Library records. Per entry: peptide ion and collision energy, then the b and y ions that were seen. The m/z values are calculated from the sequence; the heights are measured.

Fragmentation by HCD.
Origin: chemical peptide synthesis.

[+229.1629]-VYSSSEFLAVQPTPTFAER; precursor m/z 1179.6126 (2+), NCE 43
peak_mz: 175.119 RelativeIntensity: 50 label: y1
peak_mz: 304.162 RelativeIntensity: 4 label: y2
peak_mz: 329.239 RelativeIntensity: 100 label: b1
peak_mz: 375.199 RelativeIntensity: 10 label: y3
peak_mz: 492.302 RelativeIntensity: 41 label: b2
peak_mz: 522.267 RelativeIntensity: 11 label: y4
peak_mz: 579.334 RelativeIntensity: 26 label: b3
peak_mz: 623.315 RelativeIntensity: 5 label: y5
peak_mz: 666.366 RelativeIntensity: 21 label: b4
peak_mz: 720.367 RelativeIntensity: 23 label: y6
peak_mz: 753.398 RelativeIntensity: 18 label: b5
peak_mz: 821.415 RelativeIntensity: 4 label: y7
peak_mz: 882.441 RelativeIntensity: 59 label: b6
peak_mz: 918.468 RelativeIntensity: 24 label: y8
peak_mz: 1029.509 RelativeIntensity: 55 label: b7
peak_mz: 1046.526 RelativeIntensity: 5 label: y9
peak_mz: 1142.593 RelativeIntensity: 24 label: b8
peak_mz: 1145.595 RelativeIntensity: 9 label: y10
peak_mz: 1213.630 RelativeIntensity: 18 label: b9
peak_mz: 1216.632 RelativeIntensity: 9 label: y11
peak_mz: 1312.699 RelativeIntensity: 3 label: b10
peak_mz: 1329.716 RelativeIntensity: 6 label: y12
peak_mz: 1476.785 RelativeIntensity: 6 label: y13

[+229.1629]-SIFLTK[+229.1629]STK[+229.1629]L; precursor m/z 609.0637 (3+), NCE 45
peak_mz: 317.202 RelativeIntensity: 100 label: b1
peak_mz: 430.286 RelativeIntensity: 61 label: b2
peak_mz: 489.360 RelativeIntensity: 17 label: y2
peak_mz: 517.852 RelativeIntensity: 4 label: y5(2+)
peak_mz: 568.376 RelativeIntensity: 6 label: y6(2+)
peak_mz: 574.876 RelativeIntensity: 3 label: b6(2+)
peak_mz: 577.355 RelativeIntensity: 57 label: b3
peak_mz: 590.407 RelativeIntensity: 15 label: y3
peak_mz: 618.392 RelativeIntensity: 4 label: b7(2+)
peak_mz: 624.918 RelativeIntensity: 5 label: y7(2+)
peak_mz: 668.916 RelativeIntensity: 1 label: b8(2+)
peak_mz: 677.440 RelativeIntensity: 30 label: y4
peak_mz: 690.439 RelativeIntensity: 28 label: b4
peak_mz: 698.452 RelativeIntensity: 6 label: y8(2+)
peak_mz: 754.994 RelativeIntensity: 4 label: y9(2+)
peak_mz: 791.486 RelativeIntensity: 11 label: b5
peak_mz: 1034.697 RelativeIntensity: 3 label: y5
peak_mz: 1135.745 RelativeIntensity: 4 label: y6
peak_mz: 1248.829 RelativeIntensity: 2 label: y7

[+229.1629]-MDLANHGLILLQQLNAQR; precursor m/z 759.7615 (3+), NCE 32
peak_mz: 175.119 RelativeIntensity: 5 label: y1
peak_mz: 303.178 RelativeIntensity: 2 label: y2
peak_mz: 374.215 RelativeIntensity: 3 label: y3
peak_mz: 456.234 RelativeIntensity: 20 label: b6(2+)
peak_mz: 476.238 RelativeIntensity: 17 label: b2
peak_mz: 484.745 RelativeIntensity: 100 label: b7(2+)
peak_mz: 488.258 RelativeIntensity: 9 label: y4
peak_mz: 541.287 RelativeIntensity: 86 label: b8(2+)
peak_mz: 589.322 RelativeIntensity: 8 label: b3
peak_mz: 597.829 RelativeIntensity: 60 label: b9(2+)
peak_mz: 601.342 RelativeIntensity: 10 label: y5
peak_mz: 654.371 RelativeIntensity: 27 label: b10(2+)
peak_mz: 660.359 RelativeIntensity: 7 label: b4
peak_mz: 710.913 RelativeIntensity: 8 label: b11(2+)
peak_mz: 729.400 RelativeIntensity: 17 label: y6
peak_mz: 752.441 RelativeIntensity: 3 label: y13(2+)
peak_mz: 774.402 RelativeIntensity: 29 label: b5
peak_mz: 774.942 RelativeIntensity: 7 label: b12(2+)
peak_mz: 838.971 RelativeIntensity: 5 label: b13(2+)
peak_mz: 857.459 RelativeIntensity: 35 label: y7
peak_mz: 895.513 RelativeIntensity: 2 label: b14(2+)
peak_mz: 911.461 RelativeIntensity: 4 label: b6
peak_mz: 952.535 RelativeIntensity: 2 label: b15(2+)
peak_mz: 968.482 RelativeIntensity: 2 label: b7
peak_mz: 970.543 RelativeIntensity: 36 label: y8
peak_mz: 1081.566 RelativeIntensity: 2 label: b8
peak_mz: 1083.627 RelativeIntensity: 38 label: y9
peak_mz: 1194.650 RelativeIntensity: 1 label: b9
peak_mz: 1196.711 RelativeIntensity: 23 label: y10
peak_mz: 1307.734 RelativeIntensity: 1 label: b10
peak_mz: 1309.795 RelativeIntensity: 6 label: y11
peak_mz: 1366.817 RelativeIntensity: 10 label: y12

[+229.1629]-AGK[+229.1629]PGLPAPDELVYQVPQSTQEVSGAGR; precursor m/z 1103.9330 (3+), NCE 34
peak_mz: 175.119 RelativeIntensity: 2 label: y1
peak_mz: 232.140 RelativeIntensity: 2 label: y2
peak_mz: 301.207 RelativeIntensity: 1 label: b1
peak_mz: 358.247 RelativeIntensity: 2 label: b3(2+)
peak_mz: 360.199 RelativeIntensity: 3 label: y4
peak_mz: 435.284 RelativeIntensity: 2 label: b5(2+)
peak_mz: 447.231 RelativeIntensity: 7 label: y5
peak_mz: 491.826 RelativeIntensity: 22 label: b6(2+)
peak_mz: 540.352 RelativeIntensity: 2 label: b7(2+)
peak_mz: 546.299 RelativeIntensity: 6 label: y6
peak_mz: 575.871 RelativeIntensity: 25 label: b8(2+)
peak_mz: 608.799 RelativeIntensity: 14 label: y12(2+)
peak_mz: 675.342 RelativeIntensity: 4 label: y7
peak_mz: 681.911 RelativeIntensity: 35 label: b10(2+)
peak_mz: 715.487 RelativeIntensity: 16 label: b3
peak_mz: 722.363 RelativeIntensity: 3 label: y14(2+)
peak_mz: 746.432 RelativeIntensity: 62 label: b11(2+)
peak_mz: 802.974 RelativeIntensity: 73 label: b12(2+)
peak_mz: 852.508 RelativeIntensity: 67 label: b13(2+)
peak_mz: 869.561 RelativeIntensity: 4 label: b5
peak_mz: 904.448 RelativeIntensity: 4 label: y9
peak_mz: 934.040 RelativeIntensity: 24 label: b14(2+)
peak_mz: 982.645 RelativeIntensity: 20 label: b6
peak_mz: 991.480 RelativeIntensity: 11 label: y10
peak_mz: 998.069 RelativeIntensity: 29 label: b15(2+)
peak_mz: 1047.604 RelativeIntensity: 5 label: b16(2+)
peak_mz: 1119.539 RelativeIntensity: 5 label: y11
peak_mz: 1150.735 RelativeIntensity: 10 label: b8
peak_mz: 1216.592 RelativeIntensity: 100 label: y12
peak_mz: 1315.660 RelativeIntensity: 13 label: y13
peak_mz: 1362.815 RelativeIntensity: 2 label: b10
peak_mz: 1443.719 RelativeIntensity: 8 label: y14
peak_mz: 1491.857 RelativeIntensity: 2 label: b11
peak_mz: 1604.941 RelativeIntensity: 2 label: b12
peak_mz: 1606.782 RelativeIntensity: 10 label: y15
peak_mz: 1704.010 RelativeIntensity: 1 label: b13

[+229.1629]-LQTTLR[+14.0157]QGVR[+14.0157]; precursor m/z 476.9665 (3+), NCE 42
peak_mz: 189.135 RelativeIntensity: 100 label: y1
peak_mz: 288.203 RelativeIntensity: 4 label: y2
peak_mz: 322.204 RelativeIntensity: 4 label: y5(2+)
peak_mz: 343.254 RelativeIntensity: 40 label: b1
peak_mz: 345.224 RelativeIntensity: 31 label: y3
peak_mz: 378.746 RelativeIntensity: 4 label: y6(2+)
peak_mz: 429.269 RelativeIntensity: 5 label: y7(2+)
peak_mz: 471.313 RelativeIntensity: 48 label: b2
peak_mz: 473.283 RelativeIntensity: 56 label: y4
peak_mz: 478.808 RelativeIntensity: 4 label: b6(2+)
peak_mz: 479.793 RelativeIntensity: 6 label: y8(2+)
peak_mz: 542.837 RelativeIntensity: 3 label: b7(2+)
peak_mz: 543.823 RelativeIntensity: 12 label: y9(2+)
peak_mz: 571.348 RelativeIntensity: 23 label: b8(2+)
peak_mz: 572.361 RelativeIntensity: 33 label: b3
peak_mz: 620.882 RelativeIntensity: 3 label: b9(2+)
peak_mz: 673.408 RelativeIntensity: 28 label: b4
peak_mz: 786.492 RelativeIntensity: 7 label: b5
peak_mz: 1086.638 RelativeIntensity: 2 label: y9

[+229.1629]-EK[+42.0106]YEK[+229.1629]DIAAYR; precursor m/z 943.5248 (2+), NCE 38
peak_mz: 175.119 RelativeIntensity: 45 label: y1
peak_mz: 338.182 RelativeIntensity: 9 label: y2
peak_mz: 359.213 RelativeIntensity: 27 label: b1
peak_mz: 409.219 RelativeIntensity: 9 label: y3
peak_mz: 480.257 RelativeIntensity: 14 label: y4
peak_mz: 529.318 RelativeIntensity: 23 label: b2
peak_mz: 533.316 RelativeIntensity: 8 label: y7(2+)
peak_mz: 589.845 RelativeIntensity: 2 label: b5(2+)
peak_mz: 593.341 RelativeIntensity: 100 label: y5
peak_mz: 597.838 RelativeIntensity: 1 label: y8(2+)
peak_mz: 647.358 RelativeIntensity: 41 label: b6(2+)
peak_mz: 679.369 RelativeIntensity: 3 label: y9(2+)
peak_mz: 692.382 RelativeIntensity: 9 label: b3
peak_mz: 703.900 RelativeIntensity: 11 label: b7(2+)
peak_mz: 708.367 RelativeIntensity: 7 label: y6
peak_mz: 739.419 RelativeIntensity: 17 label: b8(2+)
peak_mz: 764.422 RelativeIntensity: 8 label: y10(2+)
peak_mz: 774.937 RelativeIntensity: 13 label: b9(2+)
peak_mz: 821.424 RelativeIntensity: 10 label: b4
peak_mz: 856.469 RelativeIntensity: 6 label: b10(2+)
peak_mz: 1065.625 RelativeIntensity: 7 label: y7
peak_mz: 1178.682 RelativeIntensity: 3 label: b5
peak_mz: 1194.668 RelativeIntensity: 4 label: y8
peak_mz: 1293.709 RelativeIntensity: 21 label: b6
peak_mz: 1357.731 RelativeIntensity: 5 label: y9
peak_mz: 1406.793 RelativeIntensity: 3 label: b7
peak_mz: 1477.830 RelativeIntensity: 3 label: b8
peak_mz: 1527.837 RelativeIntensity: 6 label: y10
peak_mz: 1548.867 RelativeIntensity: 2 label: b9
peak_mz: 1711.931 RelativeIntensity: 5 label: b10